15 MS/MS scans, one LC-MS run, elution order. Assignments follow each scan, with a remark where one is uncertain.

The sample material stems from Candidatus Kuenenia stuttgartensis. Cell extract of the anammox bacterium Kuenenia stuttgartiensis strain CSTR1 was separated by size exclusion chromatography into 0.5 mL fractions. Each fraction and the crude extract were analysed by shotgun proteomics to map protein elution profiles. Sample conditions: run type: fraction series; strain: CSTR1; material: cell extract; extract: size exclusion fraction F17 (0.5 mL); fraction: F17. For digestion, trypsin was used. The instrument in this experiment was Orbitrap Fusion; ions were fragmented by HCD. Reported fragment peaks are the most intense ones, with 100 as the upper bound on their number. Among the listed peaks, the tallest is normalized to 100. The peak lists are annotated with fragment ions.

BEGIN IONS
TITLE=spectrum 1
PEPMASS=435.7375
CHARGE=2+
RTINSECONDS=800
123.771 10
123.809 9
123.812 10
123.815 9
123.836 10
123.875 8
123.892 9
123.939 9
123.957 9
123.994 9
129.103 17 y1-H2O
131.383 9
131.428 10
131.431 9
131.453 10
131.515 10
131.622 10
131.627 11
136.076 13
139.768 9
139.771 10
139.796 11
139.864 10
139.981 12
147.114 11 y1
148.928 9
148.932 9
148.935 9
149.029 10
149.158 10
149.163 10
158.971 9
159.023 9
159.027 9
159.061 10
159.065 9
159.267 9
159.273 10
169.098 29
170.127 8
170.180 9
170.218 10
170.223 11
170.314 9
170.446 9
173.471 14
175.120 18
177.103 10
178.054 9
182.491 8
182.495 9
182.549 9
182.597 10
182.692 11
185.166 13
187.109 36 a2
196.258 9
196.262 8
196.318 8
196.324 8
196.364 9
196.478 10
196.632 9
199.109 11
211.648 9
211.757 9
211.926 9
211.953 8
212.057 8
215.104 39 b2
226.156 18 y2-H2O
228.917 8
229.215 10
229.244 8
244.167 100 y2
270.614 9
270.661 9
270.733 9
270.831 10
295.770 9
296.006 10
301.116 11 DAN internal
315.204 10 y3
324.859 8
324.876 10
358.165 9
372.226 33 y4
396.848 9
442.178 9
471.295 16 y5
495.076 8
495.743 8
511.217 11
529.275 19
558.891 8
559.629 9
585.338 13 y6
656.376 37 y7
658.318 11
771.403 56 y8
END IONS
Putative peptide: VDANVGAPK
P(correct): 99%
Other possibilities: nothing close
Elemental formula: C37H63N11O13 | Error: -0.3 ppm | From protein: Elongation factor G (fusA, Q1Q141)

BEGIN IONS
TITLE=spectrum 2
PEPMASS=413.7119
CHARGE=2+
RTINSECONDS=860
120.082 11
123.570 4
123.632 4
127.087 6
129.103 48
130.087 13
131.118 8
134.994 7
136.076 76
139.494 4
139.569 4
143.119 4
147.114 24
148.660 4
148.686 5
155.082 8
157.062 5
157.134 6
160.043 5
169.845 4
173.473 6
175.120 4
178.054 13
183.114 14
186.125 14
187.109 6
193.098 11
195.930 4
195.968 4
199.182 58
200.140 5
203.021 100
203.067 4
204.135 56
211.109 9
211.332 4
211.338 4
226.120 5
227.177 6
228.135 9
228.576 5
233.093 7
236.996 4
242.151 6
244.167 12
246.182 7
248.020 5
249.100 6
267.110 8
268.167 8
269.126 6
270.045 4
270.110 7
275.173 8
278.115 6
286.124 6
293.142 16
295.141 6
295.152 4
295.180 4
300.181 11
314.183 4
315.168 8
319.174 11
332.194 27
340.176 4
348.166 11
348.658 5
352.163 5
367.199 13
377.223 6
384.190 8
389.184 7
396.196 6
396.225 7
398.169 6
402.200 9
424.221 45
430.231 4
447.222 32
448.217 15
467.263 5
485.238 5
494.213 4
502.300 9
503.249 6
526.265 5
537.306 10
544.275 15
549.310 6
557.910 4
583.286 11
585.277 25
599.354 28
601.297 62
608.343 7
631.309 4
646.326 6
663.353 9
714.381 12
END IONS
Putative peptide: unknown

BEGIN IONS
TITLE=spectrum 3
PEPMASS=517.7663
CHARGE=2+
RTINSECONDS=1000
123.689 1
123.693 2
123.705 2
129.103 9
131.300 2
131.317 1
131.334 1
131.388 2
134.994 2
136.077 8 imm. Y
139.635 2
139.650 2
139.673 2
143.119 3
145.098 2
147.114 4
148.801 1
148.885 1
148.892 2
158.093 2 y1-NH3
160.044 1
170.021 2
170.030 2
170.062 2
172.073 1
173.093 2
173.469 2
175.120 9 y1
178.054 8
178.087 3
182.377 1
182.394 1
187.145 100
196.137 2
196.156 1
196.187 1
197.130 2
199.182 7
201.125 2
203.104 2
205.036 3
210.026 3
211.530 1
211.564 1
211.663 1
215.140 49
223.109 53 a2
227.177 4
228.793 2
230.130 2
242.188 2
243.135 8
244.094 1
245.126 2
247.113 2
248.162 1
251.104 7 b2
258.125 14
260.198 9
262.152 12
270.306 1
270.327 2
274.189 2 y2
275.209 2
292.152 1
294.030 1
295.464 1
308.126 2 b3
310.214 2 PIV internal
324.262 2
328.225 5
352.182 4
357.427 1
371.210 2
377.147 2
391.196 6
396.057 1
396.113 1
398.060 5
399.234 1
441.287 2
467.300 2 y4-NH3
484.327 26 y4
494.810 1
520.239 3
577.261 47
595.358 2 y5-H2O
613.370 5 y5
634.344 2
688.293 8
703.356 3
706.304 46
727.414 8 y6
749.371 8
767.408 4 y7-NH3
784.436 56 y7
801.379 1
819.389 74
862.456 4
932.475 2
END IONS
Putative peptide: SYGNEPIVR
P(correct): 95%
Other possibilities: nothing close
Elemental formula: C45H71N13O15 | Error: -1.2 ppm
Further peaks fit a co-eluting peptide: TLLEGEESR/2 at m/z 517.26, with b2 215.140, y2 262.152, b3 328.225, y3 391.196, y4 520.239, y5 577.261, y6 706.304, y7 819.389, y8 932.475

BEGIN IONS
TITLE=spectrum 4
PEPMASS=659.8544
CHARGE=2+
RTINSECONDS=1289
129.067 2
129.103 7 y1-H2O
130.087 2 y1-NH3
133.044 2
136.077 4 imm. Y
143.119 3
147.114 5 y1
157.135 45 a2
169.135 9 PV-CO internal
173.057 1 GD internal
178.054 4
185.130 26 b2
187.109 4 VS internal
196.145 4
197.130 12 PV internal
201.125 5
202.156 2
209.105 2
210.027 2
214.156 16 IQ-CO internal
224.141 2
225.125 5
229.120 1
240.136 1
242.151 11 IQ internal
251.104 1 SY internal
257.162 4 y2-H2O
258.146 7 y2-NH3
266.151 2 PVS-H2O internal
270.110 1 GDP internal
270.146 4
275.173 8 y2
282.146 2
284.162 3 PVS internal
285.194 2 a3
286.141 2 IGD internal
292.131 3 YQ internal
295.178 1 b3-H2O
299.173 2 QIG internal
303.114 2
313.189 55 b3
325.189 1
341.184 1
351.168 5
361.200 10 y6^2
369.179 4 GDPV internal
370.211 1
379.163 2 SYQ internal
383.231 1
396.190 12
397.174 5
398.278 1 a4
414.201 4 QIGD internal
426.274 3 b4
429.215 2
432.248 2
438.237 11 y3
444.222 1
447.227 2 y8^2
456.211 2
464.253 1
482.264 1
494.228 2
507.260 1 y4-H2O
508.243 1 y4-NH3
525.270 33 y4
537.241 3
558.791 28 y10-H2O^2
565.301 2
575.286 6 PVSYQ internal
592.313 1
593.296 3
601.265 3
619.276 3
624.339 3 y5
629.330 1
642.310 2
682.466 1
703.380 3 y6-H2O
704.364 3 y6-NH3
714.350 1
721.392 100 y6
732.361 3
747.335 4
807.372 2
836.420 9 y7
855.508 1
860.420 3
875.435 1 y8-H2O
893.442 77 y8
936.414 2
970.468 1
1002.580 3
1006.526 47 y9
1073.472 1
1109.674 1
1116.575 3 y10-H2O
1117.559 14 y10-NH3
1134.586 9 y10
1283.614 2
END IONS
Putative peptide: AIQIGDPVSYQK
P(correct): 99%
Other possibilities: nothing close
Elemental formula: C59H95N15O19 | Error: +1.0 ppm | From protein: Threonine synthase (KsCSTR_15440, Q1Q1K9)

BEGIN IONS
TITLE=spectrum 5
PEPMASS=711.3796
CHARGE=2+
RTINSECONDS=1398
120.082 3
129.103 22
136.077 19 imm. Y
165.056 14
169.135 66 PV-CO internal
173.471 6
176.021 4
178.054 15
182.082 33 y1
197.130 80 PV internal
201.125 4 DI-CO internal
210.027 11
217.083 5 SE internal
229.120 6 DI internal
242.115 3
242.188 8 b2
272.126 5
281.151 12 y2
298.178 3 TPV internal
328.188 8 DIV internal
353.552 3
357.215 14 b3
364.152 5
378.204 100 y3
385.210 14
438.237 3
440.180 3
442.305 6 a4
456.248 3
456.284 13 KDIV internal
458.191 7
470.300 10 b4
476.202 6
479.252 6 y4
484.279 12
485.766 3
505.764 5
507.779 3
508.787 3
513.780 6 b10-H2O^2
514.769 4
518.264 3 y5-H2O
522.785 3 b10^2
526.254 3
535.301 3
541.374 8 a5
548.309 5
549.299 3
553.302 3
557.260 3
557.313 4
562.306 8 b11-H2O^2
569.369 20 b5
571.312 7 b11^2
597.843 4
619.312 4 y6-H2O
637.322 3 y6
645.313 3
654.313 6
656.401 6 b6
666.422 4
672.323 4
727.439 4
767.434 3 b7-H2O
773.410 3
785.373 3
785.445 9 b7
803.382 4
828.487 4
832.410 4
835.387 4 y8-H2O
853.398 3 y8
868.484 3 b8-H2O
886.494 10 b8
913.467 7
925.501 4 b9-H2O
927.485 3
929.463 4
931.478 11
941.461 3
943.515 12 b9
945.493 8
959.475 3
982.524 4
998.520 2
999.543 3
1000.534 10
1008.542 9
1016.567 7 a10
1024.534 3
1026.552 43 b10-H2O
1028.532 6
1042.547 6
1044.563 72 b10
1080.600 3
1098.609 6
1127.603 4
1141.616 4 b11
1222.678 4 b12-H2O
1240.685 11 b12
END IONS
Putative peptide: IKDIVSETGTPVY
P(correct): 99%
Other possibilities: nothing close
Elemental formula: C64H104N14O22 | Error: -0.2 ppm | From protein: Diaminopimelate decarboxylase (lysa, Q1Q5N0)

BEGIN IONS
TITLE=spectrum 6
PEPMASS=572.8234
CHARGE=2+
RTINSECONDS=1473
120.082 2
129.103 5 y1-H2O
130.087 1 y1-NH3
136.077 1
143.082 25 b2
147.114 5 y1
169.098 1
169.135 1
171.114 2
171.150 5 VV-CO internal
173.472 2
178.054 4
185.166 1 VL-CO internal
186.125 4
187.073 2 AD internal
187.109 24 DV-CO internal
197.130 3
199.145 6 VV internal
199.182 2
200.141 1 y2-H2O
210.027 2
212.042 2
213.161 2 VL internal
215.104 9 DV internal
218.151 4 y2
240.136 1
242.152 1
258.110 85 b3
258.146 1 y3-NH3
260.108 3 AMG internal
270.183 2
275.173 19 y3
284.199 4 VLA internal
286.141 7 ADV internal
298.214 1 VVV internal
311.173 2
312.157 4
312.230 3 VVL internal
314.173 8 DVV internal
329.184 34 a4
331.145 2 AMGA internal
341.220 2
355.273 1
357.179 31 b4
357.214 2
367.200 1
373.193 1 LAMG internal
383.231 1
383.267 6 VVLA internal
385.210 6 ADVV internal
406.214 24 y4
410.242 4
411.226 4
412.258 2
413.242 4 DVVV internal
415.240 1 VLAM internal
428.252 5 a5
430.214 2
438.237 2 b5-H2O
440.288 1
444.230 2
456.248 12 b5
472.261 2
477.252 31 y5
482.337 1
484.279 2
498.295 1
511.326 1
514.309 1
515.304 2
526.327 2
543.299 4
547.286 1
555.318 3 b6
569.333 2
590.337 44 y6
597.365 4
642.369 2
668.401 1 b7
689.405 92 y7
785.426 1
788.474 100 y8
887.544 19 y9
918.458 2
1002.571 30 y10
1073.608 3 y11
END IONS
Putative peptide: AADVVVLAMGAK
P(correct): 99%
Other possibilities: nothing close
Elemental formula: C50H89N13O15S | Error: +0.1 ppm

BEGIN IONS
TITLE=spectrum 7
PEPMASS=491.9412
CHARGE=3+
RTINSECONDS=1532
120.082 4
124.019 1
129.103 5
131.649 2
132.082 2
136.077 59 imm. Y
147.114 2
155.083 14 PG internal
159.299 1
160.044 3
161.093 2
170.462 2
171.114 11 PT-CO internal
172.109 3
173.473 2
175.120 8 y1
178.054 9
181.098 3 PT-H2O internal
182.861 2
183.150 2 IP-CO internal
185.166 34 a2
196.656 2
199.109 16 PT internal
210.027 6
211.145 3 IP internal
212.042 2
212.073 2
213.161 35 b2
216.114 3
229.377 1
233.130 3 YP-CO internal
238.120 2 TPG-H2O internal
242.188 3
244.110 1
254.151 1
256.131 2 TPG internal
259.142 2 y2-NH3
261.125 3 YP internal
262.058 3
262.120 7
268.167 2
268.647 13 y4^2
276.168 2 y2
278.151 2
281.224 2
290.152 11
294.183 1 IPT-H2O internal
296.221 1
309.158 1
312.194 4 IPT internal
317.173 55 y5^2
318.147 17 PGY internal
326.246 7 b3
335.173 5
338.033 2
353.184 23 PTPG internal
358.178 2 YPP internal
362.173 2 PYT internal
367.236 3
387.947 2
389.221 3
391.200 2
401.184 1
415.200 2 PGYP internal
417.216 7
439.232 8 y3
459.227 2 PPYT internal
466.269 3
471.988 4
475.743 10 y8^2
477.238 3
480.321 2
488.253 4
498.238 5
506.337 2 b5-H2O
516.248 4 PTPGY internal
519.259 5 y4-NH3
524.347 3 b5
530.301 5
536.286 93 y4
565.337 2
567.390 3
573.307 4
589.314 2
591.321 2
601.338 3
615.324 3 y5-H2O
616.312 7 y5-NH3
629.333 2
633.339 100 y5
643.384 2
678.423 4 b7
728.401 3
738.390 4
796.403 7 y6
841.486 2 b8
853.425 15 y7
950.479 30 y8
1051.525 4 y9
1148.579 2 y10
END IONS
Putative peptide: VIIPTPGYPPYTR
P(correct): 99%
Other possibilities: nothing close
Elemental formula: C71H108N16O18 | Error: -0.7 ppm | From protein: LL-diaminopimelate aminotransferase (dapC, Q1Q3U7)

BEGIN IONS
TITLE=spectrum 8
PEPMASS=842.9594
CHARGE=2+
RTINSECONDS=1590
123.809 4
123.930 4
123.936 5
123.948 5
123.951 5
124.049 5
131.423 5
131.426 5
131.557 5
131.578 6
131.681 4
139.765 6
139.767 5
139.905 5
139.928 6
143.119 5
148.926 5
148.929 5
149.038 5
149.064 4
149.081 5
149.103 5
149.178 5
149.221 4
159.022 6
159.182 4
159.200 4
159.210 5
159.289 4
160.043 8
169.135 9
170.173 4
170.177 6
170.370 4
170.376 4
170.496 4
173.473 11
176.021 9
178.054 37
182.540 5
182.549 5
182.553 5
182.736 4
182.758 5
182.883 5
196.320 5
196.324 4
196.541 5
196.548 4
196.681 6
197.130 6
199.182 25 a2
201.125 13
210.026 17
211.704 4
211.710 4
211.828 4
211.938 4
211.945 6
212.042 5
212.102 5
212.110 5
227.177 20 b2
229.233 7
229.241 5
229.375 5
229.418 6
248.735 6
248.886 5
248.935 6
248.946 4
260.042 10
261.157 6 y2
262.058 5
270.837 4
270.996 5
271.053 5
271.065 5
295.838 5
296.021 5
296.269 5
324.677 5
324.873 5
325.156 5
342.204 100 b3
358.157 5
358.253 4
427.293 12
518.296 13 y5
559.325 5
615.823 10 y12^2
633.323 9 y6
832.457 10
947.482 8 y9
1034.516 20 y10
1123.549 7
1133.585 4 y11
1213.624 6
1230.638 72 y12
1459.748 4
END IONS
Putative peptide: LIDIPVSNSLN[Deamidated]SGINK
P(correct): 65%
Other possibilities: LIDIPVSN[Deamidated]SLNSGINK (prob. 35%)
From protein: Glucose-1-phosphate adenylyltransferase (glgC, Q1PUT0)

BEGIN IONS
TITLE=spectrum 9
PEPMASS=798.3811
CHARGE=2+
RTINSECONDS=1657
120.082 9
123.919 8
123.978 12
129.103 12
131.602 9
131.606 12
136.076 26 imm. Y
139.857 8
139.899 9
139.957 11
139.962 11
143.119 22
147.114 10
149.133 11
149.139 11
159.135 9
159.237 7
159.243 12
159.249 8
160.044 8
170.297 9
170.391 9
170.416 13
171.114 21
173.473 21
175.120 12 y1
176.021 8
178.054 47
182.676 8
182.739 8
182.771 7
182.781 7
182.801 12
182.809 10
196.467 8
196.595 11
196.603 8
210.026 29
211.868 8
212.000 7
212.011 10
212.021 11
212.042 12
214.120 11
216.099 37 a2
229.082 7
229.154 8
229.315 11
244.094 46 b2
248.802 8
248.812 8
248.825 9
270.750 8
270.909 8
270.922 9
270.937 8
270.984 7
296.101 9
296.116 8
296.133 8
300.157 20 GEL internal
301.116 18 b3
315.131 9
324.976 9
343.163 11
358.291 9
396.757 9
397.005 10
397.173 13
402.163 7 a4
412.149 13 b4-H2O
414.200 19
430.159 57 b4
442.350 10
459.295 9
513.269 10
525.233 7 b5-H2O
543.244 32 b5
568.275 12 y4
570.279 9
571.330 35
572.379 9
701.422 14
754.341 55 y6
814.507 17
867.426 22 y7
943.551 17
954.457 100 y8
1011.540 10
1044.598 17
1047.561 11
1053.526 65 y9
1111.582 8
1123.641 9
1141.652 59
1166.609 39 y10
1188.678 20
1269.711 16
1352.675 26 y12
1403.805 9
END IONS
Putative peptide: [Carbamidomethyl]-DAGELVSLGEYTER
P(correct): 55%
Other possibilities: D[Carbamidomethyl]AGELVSLGEYTER (prob. 10%); none of these (prob. 35%)

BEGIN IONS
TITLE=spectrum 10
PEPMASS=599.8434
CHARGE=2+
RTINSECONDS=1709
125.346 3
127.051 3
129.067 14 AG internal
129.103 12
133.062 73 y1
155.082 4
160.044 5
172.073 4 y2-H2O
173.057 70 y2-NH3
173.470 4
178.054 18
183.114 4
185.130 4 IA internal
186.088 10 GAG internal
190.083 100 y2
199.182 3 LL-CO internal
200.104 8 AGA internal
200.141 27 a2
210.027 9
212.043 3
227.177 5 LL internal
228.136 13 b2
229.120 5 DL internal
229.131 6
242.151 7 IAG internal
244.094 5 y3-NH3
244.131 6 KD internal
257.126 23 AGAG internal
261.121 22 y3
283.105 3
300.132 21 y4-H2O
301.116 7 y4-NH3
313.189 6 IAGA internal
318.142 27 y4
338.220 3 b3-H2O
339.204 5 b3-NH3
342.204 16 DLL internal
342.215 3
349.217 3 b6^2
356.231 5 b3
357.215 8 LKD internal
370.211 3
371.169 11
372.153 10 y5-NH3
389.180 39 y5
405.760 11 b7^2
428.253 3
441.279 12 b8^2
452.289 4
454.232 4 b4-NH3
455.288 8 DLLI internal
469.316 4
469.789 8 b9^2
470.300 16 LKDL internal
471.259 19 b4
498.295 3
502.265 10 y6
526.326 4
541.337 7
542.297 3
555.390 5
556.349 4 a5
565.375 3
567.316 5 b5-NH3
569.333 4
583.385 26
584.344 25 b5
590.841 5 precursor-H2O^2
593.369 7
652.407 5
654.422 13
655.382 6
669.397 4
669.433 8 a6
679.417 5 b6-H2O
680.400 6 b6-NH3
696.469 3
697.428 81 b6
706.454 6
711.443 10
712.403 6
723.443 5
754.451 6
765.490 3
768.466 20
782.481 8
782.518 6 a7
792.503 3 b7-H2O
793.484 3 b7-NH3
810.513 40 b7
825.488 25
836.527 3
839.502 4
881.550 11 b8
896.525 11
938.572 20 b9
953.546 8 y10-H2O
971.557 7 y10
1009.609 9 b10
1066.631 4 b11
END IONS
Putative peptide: NLKDLLIAGAGN
P(correct): 99%
Other possibilities: nothing close
Elemental formula: C52H91N15O17 | Error: +0.4 ppm | From protein: Histidinol-phosphate aminotransferase (hisC, A0A2C9CC12)

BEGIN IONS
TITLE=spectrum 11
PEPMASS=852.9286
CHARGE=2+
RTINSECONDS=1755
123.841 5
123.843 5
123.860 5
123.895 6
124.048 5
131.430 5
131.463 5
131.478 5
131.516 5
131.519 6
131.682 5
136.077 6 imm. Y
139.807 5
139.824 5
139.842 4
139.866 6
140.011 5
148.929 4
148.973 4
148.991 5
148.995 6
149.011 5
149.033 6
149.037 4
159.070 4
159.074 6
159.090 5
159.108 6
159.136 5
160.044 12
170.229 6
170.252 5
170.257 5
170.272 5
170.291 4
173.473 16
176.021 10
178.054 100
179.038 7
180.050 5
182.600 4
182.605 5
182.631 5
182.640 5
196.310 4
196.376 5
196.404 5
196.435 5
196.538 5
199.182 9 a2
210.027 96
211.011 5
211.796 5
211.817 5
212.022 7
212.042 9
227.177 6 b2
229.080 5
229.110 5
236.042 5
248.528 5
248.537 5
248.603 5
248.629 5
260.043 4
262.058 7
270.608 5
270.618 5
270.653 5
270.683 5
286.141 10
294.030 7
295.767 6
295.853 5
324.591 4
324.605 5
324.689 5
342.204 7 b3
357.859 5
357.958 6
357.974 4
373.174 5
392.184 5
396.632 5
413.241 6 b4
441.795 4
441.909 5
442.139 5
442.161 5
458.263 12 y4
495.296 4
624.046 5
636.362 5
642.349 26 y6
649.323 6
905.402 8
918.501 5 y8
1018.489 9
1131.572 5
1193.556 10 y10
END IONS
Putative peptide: LLDAVC[Carbamidomethyl]DYLPSPVDK
P(correct): 80%
Other possibilities: none of these (prob. 20%)

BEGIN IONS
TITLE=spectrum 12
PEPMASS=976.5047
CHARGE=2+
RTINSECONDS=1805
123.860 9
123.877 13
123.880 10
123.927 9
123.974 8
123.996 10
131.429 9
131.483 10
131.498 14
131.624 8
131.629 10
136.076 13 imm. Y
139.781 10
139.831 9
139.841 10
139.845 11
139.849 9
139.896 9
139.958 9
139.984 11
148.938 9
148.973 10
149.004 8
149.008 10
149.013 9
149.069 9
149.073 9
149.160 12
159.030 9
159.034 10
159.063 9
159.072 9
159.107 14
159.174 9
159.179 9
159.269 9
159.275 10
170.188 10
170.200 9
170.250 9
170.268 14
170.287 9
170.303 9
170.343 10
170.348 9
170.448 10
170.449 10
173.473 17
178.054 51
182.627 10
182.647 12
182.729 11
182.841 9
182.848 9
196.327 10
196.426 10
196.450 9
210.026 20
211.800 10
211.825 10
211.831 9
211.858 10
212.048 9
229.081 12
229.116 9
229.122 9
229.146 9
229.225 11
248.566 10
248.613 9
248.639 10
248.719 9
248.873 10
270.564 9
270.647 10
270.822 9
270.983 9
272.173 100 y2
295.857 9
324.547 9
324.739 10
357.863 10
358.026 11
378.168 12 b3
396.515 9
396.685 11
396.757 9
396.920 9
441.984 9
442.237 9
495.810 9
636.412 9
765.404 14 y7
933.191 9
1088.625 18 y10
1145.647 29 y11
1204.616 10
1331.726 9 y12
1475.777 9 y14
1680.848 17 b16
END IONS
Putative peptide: VDYVGSWGPLILGHADPR
P(correct): 90%
Other possibilities: nothing close
Elemental formula: C90H134N24O25 | Error: -0.2 ppm | From protein: Glutamate-1-semialdehyde 2,1-aminomutase (hemL, Q1Q3G1)

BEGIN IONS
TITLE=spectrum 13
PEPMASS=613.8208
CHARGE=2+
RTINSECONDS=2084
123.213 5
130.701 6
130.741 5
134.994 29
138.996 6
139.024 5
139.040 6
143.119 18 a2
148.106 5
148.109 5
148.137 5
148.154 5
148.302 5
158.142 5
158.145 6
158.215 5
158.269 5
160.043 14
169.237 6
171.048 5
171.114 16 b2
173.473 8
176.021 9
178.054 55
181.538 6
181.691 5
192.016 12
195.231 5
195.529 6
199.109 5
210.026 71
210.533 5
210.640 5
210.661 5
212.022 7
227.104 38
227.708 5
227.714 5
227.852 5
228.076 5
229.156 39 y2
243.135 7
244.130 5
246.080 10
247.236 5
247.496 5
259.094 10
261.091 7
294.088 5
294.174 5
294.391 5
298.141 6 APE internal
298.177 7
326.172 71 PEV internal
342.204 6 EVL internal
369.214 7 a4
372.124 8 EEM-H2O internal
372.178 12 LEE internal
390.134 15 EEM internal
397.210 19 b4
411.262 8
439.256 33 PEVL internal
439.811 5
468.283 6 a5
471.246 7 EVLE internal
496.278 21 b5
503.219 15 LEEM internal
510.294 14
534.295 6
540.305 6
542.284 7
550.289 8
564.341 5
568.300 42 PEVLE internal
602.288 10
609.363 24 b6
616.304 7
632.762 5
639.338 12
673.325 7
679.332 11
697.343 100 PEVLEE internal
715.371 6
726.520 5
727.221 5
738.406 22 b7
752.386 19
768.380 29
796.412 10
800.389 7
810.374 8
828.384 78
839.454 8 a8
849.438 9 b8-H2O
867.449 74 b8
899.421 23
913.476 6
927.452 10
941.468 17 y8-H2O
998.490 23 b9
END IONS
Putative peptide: VAPEVLEEMLP
P(correct): 99%
Other possibilities: nothing close
Elemental formula: C55H91N11O18S | Error: +0.5 ppm | From protein: Cysteine desulfurase (nifS, Q1Q2D8)

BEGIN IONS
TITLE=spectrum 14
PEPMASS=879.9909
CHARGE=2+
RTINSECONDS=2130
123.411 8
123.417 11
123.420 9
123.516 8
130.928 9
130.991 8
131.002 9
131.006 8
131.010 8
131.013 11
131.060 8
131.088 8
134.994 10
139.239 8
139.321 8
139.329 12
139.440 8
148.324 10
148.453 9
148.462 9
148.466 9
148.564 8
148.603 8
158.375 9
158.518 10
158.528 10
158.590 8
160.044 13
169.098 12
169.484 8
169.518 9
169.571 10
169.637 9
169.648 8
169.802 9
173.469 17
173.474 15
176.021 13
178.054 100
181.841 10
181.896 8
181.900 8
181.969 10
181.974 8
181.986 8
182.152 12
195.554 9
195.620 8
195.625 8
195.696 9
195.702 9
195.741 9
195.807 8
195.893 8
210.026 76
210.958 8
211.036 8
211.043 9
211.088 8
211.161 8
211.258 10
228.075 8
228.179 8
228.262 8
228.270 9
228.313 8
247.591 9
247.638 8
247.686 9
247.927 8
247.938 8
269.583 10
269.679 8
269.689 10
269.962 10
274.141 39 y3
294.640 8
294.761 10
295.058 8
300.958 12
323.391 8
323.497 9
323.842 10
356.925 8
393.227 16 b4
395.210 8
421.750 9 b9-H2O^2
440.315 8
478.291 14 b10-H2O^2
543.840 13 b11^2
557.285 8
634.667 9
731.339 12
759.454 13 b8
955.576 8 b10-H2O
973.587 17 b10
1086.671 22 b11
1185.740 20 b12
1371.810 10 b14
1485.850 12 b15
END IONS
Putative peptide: HGVVPGLVTILVGENPAS
P(correct): 90%
Other possibilities: nothing close
Elemental formula: C79H131N21O24 | Error: -0.2 ppm | From protein: Bifunctional protein FolD (folD, Q1Q648)

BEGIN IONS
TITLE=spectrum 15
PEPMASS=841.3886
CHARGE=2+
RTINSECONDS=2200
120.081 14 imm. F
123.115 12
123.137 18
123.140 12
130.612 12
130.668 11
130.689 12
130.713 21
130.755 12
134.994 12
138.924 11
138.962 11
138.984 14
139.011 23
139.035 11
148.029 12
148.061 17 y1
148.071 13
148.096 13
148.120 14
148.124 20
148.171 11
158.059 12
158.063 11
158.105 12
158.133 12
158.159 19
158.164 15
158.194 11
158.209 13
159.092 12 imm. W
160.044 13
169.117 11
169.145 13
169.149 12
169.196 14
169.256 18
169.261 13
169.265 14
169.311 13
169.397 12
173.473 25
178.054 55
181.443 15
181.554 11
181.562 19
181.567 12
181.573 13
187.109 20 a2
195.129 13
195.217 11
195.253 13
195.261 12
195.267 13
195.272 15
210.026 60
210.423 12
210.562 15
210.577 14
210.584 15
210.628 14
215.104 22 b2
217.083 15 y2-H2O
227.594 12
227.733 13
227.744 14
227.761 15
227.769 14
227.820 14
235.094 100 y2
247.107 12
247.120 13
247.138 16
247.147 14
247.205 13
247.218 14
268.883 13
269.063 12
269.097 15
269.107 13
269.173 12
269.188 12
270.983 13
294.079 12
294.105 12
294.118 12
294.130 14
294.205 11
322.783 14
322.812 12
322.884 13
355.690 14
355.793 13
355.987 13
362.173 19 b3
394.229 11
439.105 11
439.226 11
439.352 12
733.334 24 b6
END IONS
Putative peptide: DVFWNALTAGESGVSE
P(correct): 65%
Other possibilities: none of these (prob. 35%)